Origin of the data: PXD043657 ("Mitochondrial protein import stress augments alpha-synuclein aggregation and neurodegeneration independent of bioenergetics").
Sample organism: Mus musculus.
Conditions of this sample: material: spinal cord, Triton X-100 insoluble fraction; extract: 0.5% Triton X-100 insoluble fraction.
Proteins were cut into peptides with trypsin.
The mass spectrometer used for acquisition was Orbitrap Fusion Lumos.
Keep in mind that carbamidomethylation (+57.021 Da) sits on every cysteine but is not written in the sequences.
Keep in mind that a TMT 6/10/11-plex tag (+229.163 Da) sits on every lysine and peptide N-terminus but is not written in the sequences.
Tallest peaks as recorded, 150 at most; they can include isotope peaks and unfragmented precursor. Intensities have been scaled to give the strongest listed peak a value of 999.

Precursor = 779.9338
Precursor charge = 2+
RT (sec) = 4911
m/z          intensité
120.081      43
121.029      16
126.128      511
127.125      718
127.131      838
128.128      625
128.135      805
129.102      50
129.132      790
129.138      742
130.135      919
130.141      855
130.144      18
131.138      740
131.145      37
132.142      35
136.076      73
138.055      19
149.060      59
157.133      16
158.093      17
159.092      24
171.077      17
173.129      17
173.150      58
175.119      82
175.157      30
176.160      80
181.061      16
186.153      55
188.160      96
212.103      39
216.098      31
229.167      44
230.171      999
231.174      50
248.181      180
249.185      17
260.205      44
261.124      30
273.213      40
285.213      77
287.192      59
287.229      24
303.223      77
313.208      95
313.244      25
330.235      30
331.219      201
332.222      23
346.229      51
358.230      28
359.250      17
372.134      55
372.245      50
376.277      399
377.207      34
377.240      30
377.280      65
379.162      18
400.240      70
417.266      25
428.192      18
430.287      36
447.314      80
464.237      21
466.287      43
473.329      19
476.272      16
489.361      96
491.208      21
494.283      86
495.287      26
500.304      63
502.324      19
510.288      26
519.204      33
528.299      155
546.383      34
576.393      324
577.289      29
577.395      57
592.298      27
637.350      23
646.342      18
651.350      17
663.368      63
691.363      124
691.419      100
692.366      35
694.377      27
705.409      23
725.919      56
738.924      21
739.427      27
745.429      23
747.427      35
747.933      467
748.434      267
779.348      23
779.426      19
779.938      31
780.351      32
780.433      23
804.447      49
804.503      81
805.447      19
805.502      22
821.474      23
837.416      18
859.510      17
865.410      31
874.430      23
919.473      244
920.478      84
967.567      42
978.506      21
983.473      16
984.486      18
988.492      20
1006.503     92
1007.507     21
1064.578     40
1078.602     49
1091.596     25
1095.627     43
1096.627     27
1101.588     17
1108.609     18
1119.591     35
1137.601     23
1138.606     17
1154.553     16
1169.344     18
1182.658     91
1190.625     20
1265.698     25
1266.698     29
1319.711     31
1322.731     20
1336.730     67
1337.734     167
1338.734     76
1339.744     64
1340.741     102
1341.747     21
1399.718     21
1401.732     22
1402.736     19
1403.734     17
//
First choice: M[+15.9949]SQYLDSLK
Reliability: 0.99
Formula: C63[13C]8H117N13[15N]2O21S; Bond coverage: 8 of 8; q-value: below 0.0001; Protein: NADH-cytochrome b5 reductase 1 (Cyb5r1, Q9DB73); Location: 131-139; Protein's organism: Mus musculus; Neutral mass: 1557.853 Da
Annotation: {"376.28": "y1", "489.36": "y2", "576.39": "y3", "691.42": "y4", "804.50": "y5", "967.57": "y6", "1095.63": "y7", "1182.66": "y8", "377.21": "b1", "464.24": "b2", "592.30": "b3", "983.47": "b6", "359.25": "y1-NH3", "1078.60": "y7-NH3", "400.24": "b2-CH4SO", "528.30": "b3-CH4SO", "691.36": "b4-CH4SO", "804.45": "b5-CH4SO", "919.47": "b6-CH4SO", "1006.50": "b7-CH4SO", "1119.59": "b8-CH4SO", "747.93": "parent-CH4SO++", "136.08": "imm(Y)", "230.17": "cleaved tag", "126.13": "tag reporter", "127.13": "tag reporter", "127.13": "tag reporter", "128.13": "tag reporter", "128.14": "tag reporter", "129.13": "tag reporter", "129.14": "tag reporter", "130.14": "tag reporter", "130.14": "tag reporter", "130.14": "tag reporter", "131.14": "tag reporter", "131.15": "tag reporter", "132.14": "tag reporter isotope", "231.17": "cleaved tag isotope", "377.28": "y1 isotope", "577.40": "y3 isotope", "692.37": "b4-CH4SO isotope", "748.43": "parent-CH4SO++ isotope", "805.45": "b5-CH4SO isotope", "805.50": "y5 isotope", "920.48": "b6-CH4SO isotope", "1007.51": "b7-CH4SO isotope", "1096.63": "y7 isotope"}